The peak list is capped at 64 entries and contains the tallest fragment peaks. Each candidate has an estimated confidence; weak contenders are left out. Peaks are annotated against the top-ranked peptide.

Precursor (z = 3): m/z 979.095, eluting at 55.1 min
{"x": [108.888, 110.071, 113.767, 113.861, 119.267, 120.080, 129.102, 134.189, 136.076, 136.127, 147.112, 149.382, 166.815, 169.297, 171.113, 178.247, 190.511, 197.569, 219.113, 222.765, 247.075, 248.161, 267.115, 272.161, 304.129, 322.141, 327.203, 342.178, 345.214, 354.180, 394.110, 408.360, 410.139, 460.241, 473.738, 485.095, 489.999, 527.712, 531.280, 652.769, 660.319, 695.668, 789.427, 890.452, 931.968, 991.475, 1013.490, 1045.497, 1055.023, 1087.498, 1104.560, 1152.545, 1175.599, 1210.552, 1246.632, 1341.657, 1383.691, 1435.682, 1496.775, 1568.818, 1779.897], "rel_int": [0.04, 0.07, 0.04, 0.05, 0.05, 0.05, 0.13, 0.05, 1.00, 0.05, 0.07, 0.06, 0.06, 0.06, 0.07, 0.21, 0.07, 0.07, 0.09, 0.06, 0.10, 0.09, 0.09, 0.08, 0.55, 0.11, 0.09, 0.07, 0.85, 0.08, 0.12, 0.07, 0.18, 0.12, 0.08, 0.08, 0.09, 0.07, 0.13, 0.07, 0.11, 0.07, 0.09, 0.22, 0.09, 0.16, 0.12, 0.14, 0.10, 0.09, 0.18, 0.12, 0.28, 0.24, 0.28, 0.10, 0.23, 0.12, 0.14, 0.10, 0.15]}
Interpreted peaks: 147.112 is y1, 248.161 is y2, 345.214 is y3, 460.241 is y4, 531.280 is y5, 660.319 is y6, 991.475 is y9, 1104.560 is y10, 1175.599 is y11, 1246.632 is y12, 1383.691 is y13, 1496.775 is y14, 1779.897 is y17, 890.452 is y17^2+, 1045.497 is y19^2+, 322.141 is b3, 129.102 is y1-H2O, 327.203 is y3-H2O, 304.129 is b3-H2O, 247.075 is int(MD), 272.161 is int(AIS), 394.110 is int(MDM[+15.9949]), 410.139 is int(YMD), 110.071 is imm(H), 136.076 is imm(Y)
Interpretation: GTYMDM[+15.9949]MYM[+15.9949]PDALHAAISLMEADPTK, 35%; GTYMDMM[+15.9949]YM[+15.9949]PDALHAAISLMEADPTK, 35%; GTYM[+15.9949]DMMYM[+15.9949]PDALHAAISLMEADPTK, 20%
These differ only in where the modification sits.

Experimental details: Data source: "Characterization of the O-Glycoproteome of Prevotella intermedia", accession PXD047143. The biological source of the sample is Prevotella intermedia ATCC 25611 = DSM 20706. Sample conditions: strain: ATCC 25611. Proteolytic enzyme: trypsin. Note that the instrument was Orbitrap Fusion Lumos.